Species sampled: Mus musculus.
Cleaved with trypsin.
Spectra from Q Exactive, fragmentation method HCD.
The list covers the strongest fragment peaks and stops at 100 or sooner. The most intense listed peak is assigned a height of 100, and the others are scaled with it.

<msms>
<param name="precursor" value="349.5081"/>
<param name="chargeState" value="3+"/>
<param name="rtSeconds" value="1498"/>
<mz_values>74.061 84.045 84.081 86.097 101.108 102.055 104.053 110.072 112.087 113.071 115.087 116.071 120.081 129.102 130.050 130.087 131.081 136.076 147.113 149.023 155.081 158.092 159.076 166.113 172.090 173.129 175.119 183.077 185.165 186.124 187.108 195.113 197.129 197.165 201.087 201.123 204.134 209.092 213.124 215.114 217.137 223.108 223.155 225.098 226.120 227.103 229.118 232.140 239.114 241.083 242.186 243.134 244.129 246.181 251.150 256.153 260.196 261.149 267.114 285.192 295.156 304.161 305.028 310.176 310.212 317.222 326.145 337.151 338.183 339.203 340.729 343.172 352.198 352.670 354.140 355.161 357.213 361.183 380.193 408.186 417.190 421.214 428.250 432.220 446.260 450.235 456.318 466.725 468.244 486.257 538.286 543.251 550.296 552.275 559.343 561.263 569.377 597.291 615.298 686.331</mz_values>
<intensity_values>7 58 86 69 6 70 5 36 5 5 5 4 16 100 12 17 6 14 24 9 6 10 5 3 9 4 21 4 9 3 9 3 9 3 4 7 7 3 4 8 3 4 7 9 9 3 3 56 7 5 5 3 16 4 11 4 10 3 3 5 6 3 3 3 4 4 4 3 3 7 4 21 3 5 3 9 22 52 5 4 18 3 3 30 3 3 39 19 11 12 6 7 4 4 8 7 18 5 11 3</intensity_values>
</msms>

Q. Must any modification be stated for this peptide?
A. None.

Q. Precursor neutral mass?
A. The calculation (m/z − 1.00728) × 3 returns 1045.502 Da.

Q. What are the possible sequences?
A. KDLEEAEGR
P(correct): 99%

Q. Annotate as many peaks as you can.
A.
| m/z | ion |
|---|---|
| 84.05 | imm(E-H2O) |
| 84.08 | imm(K-NH3) |
| 86.10 | imm(L/I) |
| 101.11 | a1 |
| 102.06 | imm(E) |
| 112.09 | imm(R-NH3) |
| 158.09 | y1-NH3 |
| 172.09 | y3-H2O++ |
| 175.12 | y1 |
| 215.11 | y2-NH3 |
| 226.12 | b2-H2O |
| 227.10 | b2-NH3 |
| 232.14 | y2 |
| 244.13 | b2 |
| 339.20 | b3-H2O |
| 343.17 | y3-H2O |
| 357.21 | b3 |
| 361.18 | y3 |
| 432.22 | y4 |
| 468.24 | b4-H2O |
| 486.26 | b4 |
| 543.25 | y5-H2O |
| 561.26 | y5 |
| 597.29 | b5-H2O |
| 615.30 | b5 |
| 686.33 | b6 |